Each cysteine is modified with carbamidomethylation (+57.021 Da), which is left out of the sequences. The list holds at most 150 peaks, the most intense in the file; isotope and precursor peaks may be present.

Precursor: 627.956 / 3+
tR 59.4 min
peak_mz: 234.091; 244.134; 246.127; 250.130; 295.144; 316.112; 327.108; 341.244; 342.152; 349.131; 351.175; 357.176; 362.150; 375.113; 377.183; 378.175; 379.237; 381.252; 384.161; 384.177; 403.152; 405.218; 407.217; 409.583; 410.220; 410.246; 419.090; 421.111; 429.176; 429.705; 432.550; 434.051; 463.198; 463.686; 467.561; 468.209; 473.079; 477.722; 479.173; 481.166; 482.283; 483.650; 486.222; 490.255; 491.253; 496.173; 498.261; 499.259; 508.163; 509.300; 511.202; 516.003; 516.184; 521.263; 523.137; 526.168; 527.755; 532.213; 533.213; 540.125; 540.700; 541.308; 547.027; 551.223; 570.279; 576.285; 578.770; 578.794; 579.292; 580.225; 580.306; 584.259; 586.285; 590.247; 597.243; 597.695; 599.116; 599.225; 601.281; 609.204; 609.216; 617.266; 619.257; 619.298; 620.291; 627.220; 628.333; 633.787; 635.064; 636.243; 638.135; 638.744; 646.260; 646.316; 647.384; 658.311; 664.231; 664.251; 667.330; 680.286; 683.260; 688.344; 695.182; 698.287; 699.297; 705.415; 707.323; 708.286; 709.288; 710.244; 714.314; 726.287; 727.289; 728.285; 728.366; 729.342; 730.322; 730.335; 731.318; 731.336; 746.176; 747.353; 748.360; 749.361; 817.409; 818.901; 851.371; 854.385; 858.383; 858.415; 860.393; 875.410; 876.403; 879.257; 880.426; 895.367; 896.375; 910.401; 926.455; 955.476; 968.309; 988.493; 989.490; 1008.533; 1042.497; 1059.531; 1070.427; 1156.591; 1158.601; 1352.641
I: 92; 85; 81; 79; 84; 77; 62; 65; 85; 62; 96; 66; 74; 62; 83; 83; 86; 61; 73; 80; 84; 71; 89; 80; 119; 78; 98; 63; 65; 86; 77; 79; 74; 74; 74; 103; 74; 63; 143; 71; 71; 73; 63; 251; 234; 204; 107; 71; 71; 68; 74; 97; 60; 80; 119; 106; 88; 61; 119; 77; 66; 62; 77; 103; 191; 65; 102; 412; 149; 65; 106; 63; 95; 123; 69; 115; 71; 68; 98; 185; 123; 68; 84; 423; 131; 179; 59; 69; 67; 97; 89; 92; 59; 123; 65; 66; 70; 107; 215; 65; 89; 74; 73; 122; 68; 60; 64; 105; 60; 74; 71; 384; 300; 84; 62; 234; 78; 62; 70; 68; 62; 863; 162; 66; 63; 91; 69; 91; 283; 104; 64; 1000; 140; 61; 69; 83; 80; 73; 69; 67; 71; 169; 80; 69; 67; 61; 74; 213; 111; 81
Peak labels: y4 = 490.255; y5 = 619.298; y6 = 747.353; y7 = 875.410; y8 = 988.493; y9 = 1059.531; y10 = 1156.591; y10 2+ = 578.794; b6 = 726.287; y2-H2O = 244.134; y5-H2O = 601.281; y6-H2O = 729.342; y6-NH3 = 730.322; y7-NH3 = 858.383; y9-NH3 = 1042.497; y9-H2O 2+ = 521.263; y10-NH3 2+ = 570.279; b5-H2O = 609.216; a2 = 234.091; a6 = 698.287; int PALQQE = 667.330; y10 2+ M+1 = 579.292; b6 M+1 = 727.289; y6 M+1 = 748.360; y6 M+2 = 749.361; y8 M+1 = 989.490
Interpretation: TCFSMVPALQQELDSR
Assignment confidence: strong, 90%
Mods: only the fixed ones
Monoisotopic mass: 1880.8761 Da
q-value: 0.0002
Residues the ladder does not order: T1-V6, L13-R16

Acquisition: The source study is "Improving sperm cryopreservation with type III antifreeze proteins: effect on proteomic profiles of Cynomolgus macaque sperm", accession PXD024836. The sample: organism: Macaca fascicularis; material: sperm. The peptides result from digestion with trypsin. Mass spectrometer used: timsTOF Pro.